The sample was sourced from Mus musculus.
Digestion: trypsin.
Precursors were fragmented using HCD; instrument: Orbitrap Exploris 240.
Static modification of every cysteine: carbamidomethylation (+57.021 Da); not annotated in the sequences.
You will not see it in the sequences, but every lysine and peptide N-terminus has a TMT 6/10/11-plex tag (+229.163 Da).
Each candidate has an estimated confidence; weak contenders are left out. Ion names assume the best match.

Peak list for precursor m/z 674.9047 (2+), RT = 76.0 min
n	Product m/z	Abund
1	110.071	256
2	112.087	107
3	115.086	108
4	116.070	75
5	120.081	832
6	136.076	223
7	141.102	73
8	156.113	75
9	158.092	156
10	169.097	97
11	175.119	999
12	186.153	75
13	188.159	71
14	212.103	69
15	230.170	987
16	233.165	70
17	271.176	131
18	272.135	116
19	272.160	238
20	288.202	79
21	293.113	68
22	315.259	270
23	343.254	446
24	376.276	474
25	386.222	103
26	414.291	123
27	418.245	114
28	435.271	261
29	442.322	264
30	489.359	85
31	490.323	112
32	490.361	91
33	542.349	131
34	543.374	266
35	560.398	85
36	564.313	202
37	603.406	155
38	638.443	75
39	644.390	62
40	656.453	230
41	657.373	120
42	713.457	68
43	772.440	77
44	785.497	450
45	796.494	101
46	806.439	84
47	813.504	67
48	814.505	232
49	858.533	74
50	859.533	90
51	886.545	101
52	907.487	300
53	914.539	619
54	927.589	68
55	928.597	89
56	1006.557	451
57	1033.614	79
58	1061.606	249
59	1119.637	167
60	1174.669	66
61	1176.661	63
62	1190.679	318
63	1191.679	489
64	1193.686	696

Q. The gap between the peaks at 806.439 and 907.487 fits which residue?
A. The gap comes to 101.048. The residue that fits is threonine (T), residue mass 101.048.

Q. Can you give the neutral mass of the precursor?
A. 1347.795 Da, calculated as (m/z − 1.00728) × 2.

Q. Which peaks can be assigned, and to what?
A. 175.119 (y1), 288.202 (y2), 435.271 (y3), 564.313 (y4), 806.439 (y6), 907.487 (y7), 1006.557 (y8), 343.254 (b1), 442.322 (b2), 543.374 (b3), 656.453 (b4), 785.497 (b5), 914.539 (b6), 1061.606 (b7), 158.092 (y1-NH3), 271.176 (y2-NH3), 418.245 (y3-NH3), 638.443 (b4-H2O), 315.259 (a1), 886.545 (a6), 1033.614 (a7), 112.087 (R-NH3 immonium), 120.081 (F immonium), 230.170 (cleaved tag)

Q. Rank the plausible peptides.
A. LVTLEEFLR - almost certain

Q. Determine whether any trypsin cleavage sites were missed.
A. Count: 0.

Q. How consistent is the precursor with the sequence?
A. The mass error is -1.2 ppm, as the calculated m/z is 674.9055.

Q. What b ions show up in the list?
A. b1, b2, b3, b4, b5, b6 and b7.